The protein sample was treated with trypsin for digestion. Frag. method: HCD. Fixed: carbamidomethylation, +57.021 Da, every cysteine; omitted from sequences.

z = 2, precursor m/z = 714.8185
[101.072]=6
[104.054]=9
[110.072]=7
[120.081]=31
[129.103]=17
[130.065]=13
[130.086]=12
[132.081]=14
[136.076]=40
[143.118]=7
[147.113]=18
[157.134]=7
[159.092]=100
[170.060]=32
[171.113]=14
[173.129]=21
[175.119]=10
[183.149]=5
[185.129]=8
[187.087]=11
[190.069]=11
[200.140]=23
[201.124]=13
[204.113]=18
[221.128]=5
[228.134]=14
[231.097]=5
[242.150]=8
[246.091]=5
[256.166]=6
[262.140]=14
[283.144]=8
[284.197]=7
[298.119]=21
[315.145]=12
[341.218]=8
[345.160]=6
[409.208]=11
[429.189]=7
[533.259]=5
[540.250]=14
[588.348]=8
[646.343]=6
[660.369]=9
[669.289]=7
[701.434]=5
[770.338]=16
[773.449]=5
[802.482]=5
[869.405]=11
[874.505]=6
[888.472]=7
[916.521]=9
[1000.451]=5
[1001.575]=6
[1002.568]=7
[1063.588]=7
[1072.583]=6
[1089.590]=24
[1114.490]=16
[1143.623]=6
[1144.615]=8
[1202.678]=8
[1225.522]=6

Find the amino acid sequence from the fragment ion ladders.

At charge 2+, a precursor m/z of 714.8185 gives a neutral mass of 1427.622 Da.

y series from the C-terminal end, starting value H2O + H+ (19.018):
y1 147.113: +128.095 = K
y2 262.140: +115.027 = D
y3 409.208: +147.068 = F
y4 540.250: +131.042 = M
y5 669.289: +129.039 = E
y6 770.338: +101.049 = T
y7 869.405: +99.067 = V
y8 1000.451: +131.046 = M
y9 1114.490: +114.039 = N
Beyond the last y ion, up to the whole peptide (MH+): 314.14 = a gap that may be Q + W (this step gives no order)

The b series is read from the N-terminus and starts from a proton (1.007):
b2 315.145: +314.138 = a gap that may be Q + W (this step gives no order)
b3 429.189: +114.044 = N

These steps get as far as <314.138>NMVTEMFDK, leaving the gaps open.

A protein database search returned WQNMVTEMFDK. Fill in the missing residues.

WQ accounts for the 314.138 gap (calc. 314.138).
The whole peptide comes to 1427.621 Da, against 1427.622 measured.

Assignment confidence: confident, 99%
Identified fragments: 101.072 immonium Q, 104.054 immonium M, 120.081 immonium F, 129.103 y1-H2O, 130.086 y1-NH3, 147.113 y1, 159.092 immonium W, 262.140 y2, 298.119 b2-NH3, 315.145 b2, 345.160 int NMV, 409.208 y3, 429.189 b3, 540.250 y4, 669.289 y5, 770.338 y6, 869.405 y7, 1000.451 y8, 1114.490 y9, 1225.522 y10-NH3
Probable co-eluting peptide: VAIAALEILQEEK/2 at m/z 713.91, with 171.113 b2, 284.197 b3, 533.259 y4, 646.343 y5, 888.472 y7, 1072.583 y9, 1143.623 y10